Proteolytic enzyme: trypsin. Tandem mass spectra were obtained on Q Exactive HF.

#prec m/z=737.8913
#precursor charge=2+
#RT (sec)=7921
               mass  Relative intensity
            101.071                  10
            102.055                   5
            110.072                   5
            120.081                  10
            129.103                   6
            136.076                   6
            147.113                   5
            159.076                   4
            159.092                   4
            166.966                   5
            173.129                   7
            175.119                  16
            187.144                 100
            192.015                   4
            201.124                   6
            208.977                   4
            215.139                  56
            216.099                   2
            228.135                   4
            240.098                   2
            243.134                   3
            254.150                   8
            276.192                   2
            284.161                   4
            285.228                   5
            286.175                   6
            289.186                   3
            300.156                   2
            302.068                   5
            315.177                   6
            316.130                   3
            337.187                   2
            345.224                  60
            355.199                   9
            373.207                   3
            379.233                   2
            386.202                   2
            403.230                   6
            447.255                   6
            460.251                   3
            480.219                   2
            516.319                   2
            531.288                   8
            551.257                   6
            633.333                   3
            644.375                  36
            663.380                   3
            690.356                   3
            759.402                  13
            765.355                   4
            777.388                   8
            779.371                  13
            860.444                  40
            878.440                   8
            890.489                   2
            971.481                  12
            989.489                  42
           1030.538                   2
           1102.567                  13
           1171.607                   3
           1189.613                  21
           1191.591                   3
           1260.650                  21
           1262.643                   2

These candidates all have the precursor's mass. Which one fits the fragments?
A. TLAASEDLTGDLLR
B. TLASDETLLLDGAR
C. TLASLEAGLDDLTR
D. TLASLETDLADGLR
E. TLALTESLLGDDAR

TLASLETDLADGLR, candidate D. Matches among the b and y ions: 6 for A, 10 for B, 9 for C, 14 for D and 6 for E.

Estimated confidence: 0.99
Fragment annotation: 187.144 a2, 345.224 y3, 215.139 b2, 989.489 y9, 860.444 y8, 644.375 y6, 1260.650 y12, 1189.613 y11, 175.119 y1, 1102.567 y10, 759.402 y7, 971.481 y9-H2O, 355.199 b4-H2O, 531.288 y5, 173.129 int. SL-CO, 286.175 b3, 201.124 int. SL, 102.055 imm E, 159.076 int. AS, 243.134 int. LE, 1171.607 y11-H2O, 373.207 b4, 460.251 y4
Probably mixed in: LGEHNIDVLEGNEQFINAAK [z=3] - 147.113 y1, 289.186 y3, 300.156 b3, 403.230 y4, 551.257 b5, 663.380 y6, 779.371 b7, 878.440 b8